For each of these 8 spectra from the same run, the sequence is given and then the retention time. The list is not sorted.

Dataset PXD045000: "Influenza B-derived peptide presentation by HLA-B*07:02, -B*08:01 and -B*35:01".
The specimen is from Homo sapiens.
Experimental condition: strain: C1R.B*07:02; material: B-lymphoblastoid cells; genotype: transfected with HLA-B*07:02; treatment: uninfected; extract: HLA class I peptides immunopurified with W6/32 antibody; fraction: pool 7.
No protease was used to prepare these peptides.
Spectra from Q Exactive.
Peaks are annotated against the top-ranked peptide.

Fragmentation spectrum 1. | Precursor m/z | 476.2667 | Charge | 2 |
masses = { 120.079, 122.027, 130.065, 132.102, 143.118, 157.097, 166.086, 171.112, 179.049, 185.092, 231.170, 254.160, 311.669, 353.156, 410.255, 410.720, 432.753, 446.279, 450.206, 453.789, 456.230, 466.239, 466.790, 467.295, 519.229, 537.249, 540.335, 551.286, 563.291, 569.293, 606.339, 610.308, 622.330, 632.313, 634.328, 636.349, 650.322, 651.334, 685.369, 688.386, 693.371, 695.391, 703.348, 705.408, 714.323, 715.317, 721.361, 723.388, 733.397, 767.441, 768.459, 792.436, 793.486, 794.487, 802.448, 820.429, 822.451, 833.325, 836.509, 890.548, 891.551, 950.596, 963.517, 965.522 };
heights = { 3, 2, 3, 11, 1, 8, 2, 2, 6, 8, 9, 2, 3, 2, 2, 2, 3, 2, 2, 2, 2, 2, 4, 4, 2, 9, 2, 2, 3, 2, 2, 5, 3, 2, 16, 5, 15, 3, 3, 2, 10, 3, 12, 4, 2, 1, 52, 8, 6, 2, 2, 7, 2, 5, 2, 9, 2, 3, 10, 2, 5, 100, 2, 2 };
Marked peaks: y1 +L = 132.102 | y2 +V = 231.170 | y7 = 767.441 | y8²⁺ +P = 432.753 | b2 +SP = 185.092 | b6 = 650.322 | b7 +A = 721.361 | b8 +V = 820.429 | b8²⁺ = 410.720 | b5-H2O = 519.229 | b6-H2O = 632.313 | b7-H2O = 703.348 | a2 = 157.097 | a6 = 622.330 | a7 = 693.371 | a8 = 792.436 | internal SQH = 353.156 | internal PSQH = 450.206 | internal SQHL = 466.239 | internal PSQHL = 563.291 | internal PSQHLA = 634.328
Sequence: SPSQHLAVL
Match probability: 99%
Retention time: 35.3 min

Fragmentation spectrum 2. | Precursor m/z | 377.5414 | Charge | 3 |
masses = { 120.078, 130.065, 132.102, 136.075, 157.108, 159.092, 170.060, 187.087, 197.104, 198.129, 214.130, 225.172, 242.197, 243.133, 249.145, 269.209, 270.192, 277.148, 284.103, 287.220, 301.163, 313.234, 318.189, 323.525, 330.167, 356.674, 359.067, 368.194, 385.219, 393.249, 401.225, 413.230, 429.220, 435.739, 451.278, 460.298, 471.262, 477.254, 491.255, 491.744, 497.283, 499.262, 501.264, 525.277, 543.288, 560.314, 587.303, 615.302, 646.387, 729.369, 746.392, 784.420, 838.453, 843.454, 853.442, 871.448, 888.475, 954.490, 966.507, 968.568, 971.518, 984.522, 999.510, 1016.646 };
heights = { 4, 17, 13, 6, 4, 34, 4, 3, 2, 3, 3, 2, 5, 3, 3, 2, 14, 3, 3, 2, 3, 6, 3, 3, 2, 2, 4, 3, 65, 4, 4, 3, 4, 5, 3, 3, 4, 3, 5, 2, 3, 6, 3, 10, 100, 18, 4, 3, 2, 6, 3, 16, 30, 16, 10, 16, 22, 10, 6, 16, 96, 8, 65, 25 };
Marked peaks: y1 +L = 132.102 | y5 = 560.314 | y6 +W = 746.392 | b2 +RI = 270.192 | b3 +D = 385.219 | b6 +WGR = 784.420 | b7 +S = 871.448 | b8 +Q = 999.510 | y2-NH3 = 243.133 | y3-NH3 = 330.167 | y5-NH3 = 543.288 | y6-NH3 = 729.369 | b3-NH3 = 368.194 | b4-H2O²⁺ = 277.148 | b7-H2O = 853.442 | b8-H2O²⁺ = 491.255 | b8-NH3²⁺ = 491.744 | a2 = 242.197 | a7 = 843.454 | a8 = 971.518 | internal GR = 214.130 | internal GRS = 301.163 | internal GRSQ = 429.220 | Imm-W = 159.092
Sequence: RIDWGRSQL
Match probability: 99%
Retention time: 34.6 min

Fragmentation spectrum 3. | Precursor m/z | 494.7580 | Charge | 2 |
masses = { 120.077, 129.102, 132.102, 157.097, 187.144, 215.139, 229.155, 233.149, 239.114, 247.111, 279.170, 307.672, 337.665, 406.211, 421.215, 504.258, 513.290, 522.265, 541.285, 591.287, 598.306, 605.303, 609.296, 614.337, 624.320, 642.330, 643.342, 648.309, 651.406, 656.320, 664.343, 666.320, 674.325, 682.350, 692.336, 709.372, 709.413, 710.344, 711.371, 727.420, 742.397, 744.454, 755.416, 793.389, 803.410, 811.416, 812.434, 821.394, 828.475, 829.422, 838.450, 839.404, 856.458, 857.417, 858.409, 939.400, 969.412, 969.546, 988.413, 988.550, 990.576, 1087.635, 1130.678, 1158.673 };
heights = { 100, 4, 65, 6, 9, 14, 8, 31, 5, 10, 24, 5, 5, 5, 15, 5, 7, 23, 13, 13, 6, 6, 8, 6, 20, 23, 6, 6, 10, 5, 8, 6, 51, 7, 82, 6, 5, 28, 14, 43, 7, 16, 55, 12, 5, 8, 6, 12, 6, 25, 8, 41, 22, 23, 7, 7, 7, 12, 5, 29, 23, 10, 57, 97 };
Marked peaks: y1 +L = 132.102 | y2 +F = 279.170 | b4 = 421.215 | b5 +T = 522.265 | b6 +S = 609.296 | b7 +T = 710.344 | b8 +F = 857.417 | b5-H2O = 504.258 | b6-H2O = 591.287 | b7-H2O = 692.336 | b8-H2O = 839.404 | a2 = 157.097 | a7 = 682.350 | a8 = 829.422
Sequence: SPVHTSTFL
Match probability: 99%
Retention time: 37.0 min

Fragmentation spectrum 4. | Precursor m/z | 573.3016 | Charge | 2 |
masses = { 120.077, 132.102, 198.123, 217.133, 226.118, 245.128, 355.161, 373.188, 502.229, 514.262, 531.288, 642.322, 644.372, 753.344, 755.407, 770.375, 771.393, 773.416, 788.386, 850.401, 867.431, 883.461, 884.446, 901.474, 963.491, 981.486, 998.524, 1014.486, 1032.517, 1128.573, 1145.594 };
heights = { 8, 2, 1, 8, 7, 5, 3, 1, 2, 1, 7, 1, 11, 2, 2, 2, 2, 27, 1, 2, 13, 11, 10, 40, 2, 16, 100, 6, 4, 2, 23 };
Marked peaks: y1 +L = 132.102 | y4 +RQD = 531.288 | y5 +I = 644.372 | y6 +E = 773.416 | y7 +Q = 901.474 | y8 +P = 998.524 | b2 +FP = 245.128 | b3 +Q = 373.188 | b4 +E = 502.229 | y4-NH3 = 514.262 | y6-H2O = 755.407 | y7-H2O = 883.461 | y7-NH3 = 884.446 | a2 = 217.133 | precursor = 1145.594 | internal PQ-CO = 198.123 | internal PQ = 226.118 | internal PQE = 355.161
Sequence: FPQEIRQDL
Match probability: 99%
Retention time: 42.2 min

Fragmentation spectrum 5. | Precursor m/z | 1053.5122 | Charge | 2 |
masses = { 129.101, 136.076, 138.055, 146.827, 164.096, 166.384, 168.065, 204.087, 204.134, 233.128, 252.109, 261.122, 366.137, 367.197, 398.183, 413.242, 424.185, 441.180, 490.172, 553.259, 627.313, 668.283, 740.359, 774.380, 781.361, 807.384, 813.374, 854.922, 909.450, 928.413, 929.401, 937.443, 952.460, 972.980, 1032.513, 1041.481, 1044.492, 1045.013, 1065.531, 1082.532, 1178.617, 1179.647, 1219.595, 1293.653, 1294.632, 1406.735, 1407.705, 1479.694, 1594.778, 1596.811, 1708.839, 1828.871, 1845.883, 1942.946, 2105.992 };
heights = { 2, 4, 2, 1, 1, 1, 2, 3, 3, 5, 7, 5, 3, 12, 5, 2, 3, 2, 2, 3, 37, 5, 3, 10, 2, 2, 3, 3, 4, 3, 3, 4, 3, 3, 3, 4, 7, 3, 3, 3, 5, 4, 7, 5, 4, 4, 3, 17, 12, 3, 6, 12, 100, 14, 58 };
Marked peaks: y2 +GK = 204.134 | y3 +Y = 367.197 | y5 +PY = 627.313 | y6 +F = 774.380 | y7 +Y = 937.443 | y8 +K = 1065.531 | y9 +L = 1178.617 | y10 +D = 1293.653 | y11 +I = 1406.735 | y13 +GM = 1594.778 | y14 +N = 1708.839 | y14²⁺ = 854.922 | y15 +H = 1845.883 | y16 +P = 1942.946 | b2 +YP = 261.122 | b3 +H = 398.183 | b7 = 813.374 | b9 +DL = 1041.481 | b12 +KYF = 1479.694 | b12²⁺ = 740.359 | y1-H2O = 129.101 | y15-NH3 = 1828.871 | a2 = 233.128 | internal HN = 252.109 | internal PYY = 424.185 | Imm-Y = 136.076
Sequence: YPHNGMIDLKYFPYYGK
Match probability: 99%
Retention time: 51.0 min

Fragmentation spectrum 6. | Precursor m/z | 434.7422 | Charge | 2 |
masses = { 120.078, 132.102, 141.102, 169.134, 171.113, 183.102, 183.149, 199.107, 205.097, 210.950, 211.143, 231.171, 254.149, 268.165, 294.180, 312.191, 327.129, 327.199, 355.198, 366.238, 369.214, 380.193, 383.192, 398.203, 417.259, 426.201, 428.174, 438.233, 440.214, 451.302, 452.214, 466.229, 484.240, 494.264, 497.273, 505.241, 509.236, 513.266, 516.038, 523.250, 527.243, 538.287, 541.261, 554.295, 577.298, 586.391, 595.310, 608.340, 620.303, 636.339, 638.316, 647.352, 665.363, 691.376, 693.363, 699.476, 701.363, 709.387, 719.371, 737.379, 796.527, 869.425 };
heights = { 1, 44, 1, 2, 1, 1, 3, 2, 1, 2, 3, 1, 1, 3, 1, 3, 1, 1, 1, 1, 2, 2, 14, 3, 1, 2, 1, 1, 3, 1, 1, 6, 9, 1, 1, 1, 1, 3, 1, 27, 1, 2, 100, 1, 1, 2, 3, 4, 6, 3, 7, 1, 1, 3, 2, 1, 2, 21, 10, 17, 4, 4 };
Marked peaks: y1 +L = 132.102 | y2 +V = 231.171 | b2 +TP = 199.107 | b3 +I = 312.191 | b4 +G = 369.214 | b5 +D = 484.240 | b6 +G = 541.261 | b7 +P = 638.316 | b8 +V = 737.379 | b3-H2O = 294.180 | b5-H2O = 466.229 | b6-H2O = 523.250 | b7-H2O = 620.303 | b8-H2O = 719.371 | a2 = 171.113 | a6 = 513.266 | a8 = 709.387 | internal PI-CO = 183.149 | internal PI = 211.143 | internal GPV = 254.149 | internal PIG = 268.165 | internal GDGP = 327.129 | internal PIGD = 383.192 | internal PIGDG = 440.214
Sequence: TPIGDGPVL
Match probability: 98%
Retention time: 56.2 min

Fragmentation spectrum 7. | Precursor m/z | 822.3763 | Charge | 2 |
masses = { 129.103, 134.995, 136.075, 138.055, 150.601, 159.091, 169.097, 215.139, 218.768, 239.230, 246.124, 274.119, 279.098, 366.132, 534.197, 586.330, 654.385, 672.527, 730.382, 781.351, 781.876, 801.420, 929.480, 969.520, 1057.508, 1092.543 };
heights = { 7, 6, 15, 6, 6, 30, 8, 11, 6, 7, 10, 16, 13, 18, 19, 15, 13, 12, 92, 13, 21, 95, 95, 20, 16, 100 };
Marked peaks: y2 +PV = 215.139 | y6 = 586.330 | y8 +GS = 730.382 | y9 +A = 801.420 | y10 +Q = 929.480 | y11 +Y = 1092.543 | b2 +DY = 279.098 | b3 +S = 366.132 | b4-H2O = 534.197 | internal SW-CO = 246.124 | internal SW = 274.119 | Imm-Y = 136.075 | Imm-W = 159.091
Sequence: DYSWYQAGSARSGPV
Match probability: 99%
Retention time: 50.4 min

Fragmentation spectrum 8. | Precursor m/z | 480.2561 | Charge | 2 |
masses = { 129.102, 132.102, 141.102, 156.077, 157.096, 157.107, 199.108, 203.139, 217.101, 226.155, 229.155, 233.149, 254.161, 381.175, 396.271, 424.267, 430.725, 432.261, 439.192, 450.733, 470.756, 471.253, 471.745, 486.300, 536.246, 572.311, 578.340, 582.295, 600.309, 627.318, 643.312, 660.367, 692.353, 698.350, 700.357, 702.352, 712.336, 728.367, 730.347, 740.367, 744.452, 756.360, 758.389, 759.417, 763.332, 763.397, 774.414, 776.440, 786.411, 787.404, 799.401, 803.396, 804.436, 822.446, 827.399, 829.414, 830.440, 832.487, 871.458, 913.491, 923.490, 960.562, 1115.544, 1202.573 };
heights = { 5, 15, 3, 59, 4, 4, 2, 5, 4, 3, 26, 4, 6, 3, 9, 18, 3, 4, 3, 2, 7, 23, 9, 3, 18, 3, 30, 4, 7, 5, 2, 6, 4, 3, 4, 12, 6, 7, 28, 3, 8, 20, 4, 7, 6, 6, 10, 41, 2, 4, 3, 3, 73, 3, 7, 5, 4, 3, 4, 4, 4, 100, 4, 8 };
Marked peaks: y1 +H = 156.077 | y4 +GPE = 439.192 | y5 +P = 536.246 | y8 +PGL = 803.396 | b2 +RP = 254.161 | b4 +GL = 424.267 | b6 +PG = 578.340 | b8 +PE = 804.436 | b8-NH3 = 787.404 | a4 = 396.271 | a8 = 776.440 | precursor-H2O²⁺ = 471.253 | precursor-NH3²⁺ = 471.745 | internal PGPE = 381.175
Sequence: RPGLPGPEH
Match probability: 99%
Apparently also in the isolation window: SPNSSPRTL, charge 2, m/z 479.75; its peaks: y1 = 132.102 | y2 = 233.149 | y4 = 486.300 | y6 = 660.367 | y7 = 774.414 | b8 = 827.399 | y8 = 871.458
Retention time: 23.2 min